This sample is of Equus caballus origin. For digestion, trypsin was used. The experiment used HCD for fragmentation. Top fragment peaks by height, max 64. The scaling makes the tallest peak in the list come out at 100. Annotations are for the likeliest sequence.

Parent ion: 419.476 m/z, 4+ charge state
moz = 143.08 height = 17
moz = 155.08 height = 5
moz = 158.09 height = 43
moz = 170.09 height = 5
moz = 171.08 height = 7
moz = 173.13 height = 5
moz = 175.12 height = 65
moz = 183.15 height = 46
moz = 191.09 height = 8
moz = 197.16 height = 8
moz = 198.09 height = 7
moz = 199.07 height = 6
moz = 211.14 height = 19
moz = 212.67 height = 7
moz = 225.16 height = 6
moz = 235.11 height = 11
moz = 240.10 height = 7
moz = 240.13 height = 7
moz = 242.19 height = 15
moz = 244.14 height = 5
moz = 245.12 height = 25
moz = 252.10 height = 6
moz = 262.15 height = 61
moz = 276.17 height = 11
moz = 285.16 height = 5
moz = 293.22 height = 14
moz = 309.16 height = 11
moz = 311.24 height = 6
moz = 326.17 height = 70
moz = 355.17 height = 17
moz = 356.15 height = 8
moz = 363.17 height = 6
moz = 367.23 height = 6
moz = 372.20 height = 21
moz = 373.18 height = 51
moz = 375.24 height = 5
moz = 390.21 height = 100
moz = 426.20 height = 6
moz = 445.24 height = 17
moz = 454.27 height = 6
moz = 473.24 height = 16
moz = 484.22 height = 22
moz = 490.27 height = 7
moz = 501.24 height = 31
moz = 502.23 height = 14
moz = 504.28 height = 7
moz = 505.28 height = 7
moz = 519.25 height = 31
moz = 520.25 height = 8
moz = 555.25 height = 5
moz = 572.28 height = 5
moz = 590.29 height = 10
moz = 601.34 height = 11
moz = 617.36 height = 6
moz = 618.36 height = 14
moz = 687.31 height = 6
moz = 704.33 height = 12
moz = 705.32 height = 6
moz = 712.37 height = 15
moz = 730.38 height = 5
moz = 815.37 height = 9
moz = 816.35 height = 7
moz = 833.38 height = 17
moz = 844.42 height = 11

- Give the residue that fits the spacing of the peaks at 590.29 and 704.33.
  Measured gap 114.04 versus residue mass 114.04: a match to asparagine (N).

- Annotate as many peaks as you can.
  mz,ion
175.12,y1
262.15,y2
390.21,y3
519.25,y4
590.29,y5
704.33,y6
833.38,y7
242.19,b2
158.09,y1-NH3
244.14,y2-H2O
245.12,y2-NH3
372.20,y3-H2O
373.18,y3-NH3
501.24,y4-H2O
572.28,y5-H2O
687.31,y6-NH3
815.37,y7-H2O
816.35,y7-NH3
225.16,b2-NH3
311.24,a3
183.15,int(PL-CO)
211.14,int(PL)
276.17,int(FK)
326.17,int(PLD)
454.27,int(KPLD)
473.24,int(PLDF)
504.28,int(LDFK)
601.34,int(PLDFK)
730.38,int(PLDFKE)

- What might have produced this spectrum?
  #1 LKPLDFKENAEQSR | 0.99